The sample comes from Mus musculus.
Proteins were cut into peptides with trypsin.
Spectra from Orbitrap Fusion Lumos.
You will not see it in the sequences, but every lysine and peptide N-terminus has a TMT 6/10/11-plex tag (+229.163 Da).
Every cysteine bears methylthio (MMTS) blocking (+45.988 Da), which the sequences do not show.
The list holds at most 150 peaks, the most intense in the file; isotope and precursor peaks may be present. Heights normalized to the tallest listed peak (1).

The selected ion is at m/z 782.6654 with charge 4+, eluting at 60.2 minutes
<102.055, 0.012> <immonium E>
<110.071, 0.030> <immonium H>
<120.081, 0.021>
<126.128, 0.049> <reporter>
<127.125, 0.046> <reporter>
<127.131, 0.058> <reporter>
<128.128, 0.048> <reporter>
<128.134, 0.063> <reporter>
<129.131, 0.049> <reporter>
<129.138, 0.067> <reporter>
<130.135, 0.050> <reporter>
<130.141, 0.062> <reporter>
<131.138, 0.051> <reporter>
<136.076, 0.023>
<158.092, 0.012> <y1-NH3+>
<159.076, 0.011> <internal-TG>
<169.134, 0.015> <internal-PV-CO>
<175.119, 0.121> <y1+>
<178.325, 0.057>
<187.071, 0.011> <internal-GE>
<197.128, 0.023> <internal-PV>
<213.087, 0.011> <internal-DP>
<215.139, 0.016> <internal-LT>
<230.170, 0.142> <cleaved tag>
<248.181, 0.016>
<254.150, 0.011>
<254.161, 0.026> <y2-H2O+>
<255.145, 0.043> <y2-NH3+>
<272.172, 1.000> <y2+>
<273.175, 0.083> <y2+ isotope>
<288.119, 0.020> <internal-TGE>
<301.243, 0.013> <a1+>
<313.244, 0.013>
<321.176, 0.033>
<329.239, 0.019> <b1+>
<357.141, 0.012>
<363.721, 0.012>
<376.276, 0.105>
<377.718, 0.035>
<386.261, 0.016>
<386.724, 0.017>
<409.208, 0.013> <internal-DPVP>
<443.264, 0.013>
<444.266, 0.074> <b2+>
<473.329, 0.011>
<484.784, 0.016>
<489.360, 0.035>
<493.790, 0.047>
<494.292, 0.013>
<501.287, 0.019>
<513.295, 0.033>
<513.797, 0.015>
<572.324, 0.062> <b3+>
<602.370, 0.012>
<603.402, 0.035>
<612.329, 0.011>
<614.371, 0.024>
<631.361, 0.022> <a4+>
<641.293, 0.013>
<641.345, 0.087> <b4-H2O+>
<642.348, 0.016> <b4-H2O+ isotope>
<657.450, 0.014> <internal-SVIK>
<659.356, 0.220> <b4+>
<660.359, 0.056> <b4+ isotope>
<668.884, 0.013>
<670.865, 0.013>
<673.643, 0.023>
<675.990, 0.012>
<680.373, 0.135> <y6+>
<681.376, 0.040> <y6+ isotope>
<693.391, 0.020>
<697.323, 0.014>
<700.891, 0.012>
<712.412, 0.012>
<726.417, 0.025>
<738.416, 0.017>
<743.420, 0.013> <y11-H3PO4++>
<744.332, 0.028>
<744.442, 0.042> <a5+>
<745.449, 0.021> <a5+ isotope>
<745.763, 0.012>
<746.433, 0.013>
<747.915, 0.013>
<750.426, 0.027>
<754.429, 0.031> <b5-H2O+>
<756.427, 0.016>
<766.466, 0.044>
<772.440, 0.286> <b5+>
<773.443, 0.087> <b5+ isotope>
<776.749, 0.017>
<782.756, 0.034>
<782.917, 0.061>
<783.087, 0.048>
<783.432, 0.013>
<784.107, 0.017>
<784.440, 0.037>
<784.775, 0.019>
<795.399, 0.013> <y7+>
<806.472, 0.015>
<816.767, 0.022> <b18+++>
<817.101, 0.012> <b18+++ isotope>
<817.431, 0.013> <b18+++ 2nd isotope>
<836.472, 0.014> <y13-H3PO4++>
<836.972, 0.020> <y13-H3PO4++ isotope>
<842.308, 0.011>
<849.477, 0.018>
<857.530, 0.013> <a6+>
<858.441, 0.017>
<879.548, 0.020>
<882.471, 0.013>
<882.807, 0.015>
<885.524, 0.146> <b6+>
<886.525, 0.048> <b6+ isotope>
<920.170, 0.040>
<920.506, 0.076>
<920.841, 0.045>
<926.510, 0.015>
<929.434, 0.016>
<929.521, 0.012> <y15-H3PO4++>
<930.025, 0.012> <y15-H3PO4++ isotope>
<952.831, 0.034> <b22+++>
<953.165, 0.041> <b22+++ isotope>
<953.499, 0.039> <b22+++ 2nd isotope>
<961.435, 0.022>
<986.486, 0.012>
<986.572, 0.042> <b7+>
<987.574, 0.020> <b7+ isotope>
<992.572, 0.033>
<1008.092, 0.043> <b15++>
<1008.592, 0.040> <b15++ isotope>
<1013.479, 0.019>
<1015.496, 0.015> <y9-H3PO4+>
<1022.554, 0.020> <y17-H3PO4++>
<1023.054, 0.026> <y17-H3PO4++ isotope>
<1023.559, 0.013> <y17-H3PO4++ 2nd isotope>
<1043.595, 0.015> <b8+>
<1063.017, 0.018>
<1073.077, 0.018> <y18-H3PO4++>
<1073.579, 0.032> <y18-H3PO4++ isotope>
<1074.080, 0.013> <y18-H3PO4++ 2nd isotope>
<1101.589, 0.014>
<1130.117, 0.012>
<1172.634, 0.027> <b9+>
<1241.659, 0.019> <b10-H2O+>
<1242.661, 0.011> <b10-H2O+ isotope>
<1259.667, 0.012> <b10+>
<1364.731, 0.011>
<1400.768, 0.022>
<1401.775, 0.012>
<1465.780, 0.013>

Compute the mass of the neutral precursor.
It comes to 3126.632 Da, via (m/z − 1.00728) × 4.

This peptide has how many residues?
Peptide length = 24 residues.

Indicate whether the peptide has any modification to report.
Yes, the following: phosphorylation on T17.

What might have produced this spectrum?
VDQSILTGESVSVIKHT(ph)DPVPDPR
Chance of being right: 0.98